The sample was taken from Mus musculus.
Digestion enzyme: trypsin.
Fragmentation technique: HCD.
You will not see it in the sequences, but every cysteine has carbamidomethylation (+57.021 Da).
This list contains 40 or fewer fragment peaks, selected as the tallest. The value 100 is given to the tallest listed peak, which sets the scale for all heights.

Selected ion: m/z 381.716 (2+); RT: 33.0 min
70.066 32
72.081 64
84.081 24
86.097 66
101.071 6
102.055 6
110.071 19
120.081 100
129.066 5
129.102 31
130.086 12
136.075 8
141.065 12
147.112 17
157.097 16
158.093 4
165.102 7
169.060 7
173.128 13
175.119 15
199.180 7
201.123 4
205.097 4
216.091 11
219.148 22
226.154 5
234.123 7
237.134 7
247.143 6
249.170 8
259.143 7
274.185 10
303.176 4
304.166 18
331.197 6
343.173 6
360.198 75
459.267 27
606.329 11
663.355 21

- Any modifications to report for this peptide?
  Nope.

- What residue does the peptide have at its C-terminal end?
  R (arginine).

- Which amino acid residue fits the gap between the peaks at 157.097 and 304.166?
  The spacing of 147.069 matches phenylalanine (F), whose residue mass is 147.068.

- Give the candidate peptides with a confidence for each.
  VGFVGAGR
Posterior probability: 0.99

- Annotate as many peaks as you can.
  72.081	imm. V
101.071	int(GA-CO)
120.081	imm. F
129.066	int(GA)
129.102	a2
157.097	b2
158.093	y1-NH3
175.119	y1
205.097	int(GF)
219.148	int(FV-CO)
247.143	int(FV)
303.176	y3
304.166	b3
343.173	y4-NH3
360.198	y4
459.267	y5
606.329	y6
663.355	y7

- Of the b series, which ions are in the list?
  b2 and b3.

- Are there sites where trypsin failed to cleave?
  Count: 0.

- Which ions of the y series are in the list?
  y1, y3, y4, y5, y6 and y7.

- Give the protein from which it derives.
  Pyrroline-5-carboxylate reductase 3 (Pycr3, Q9DCC4), residues 11 to 18.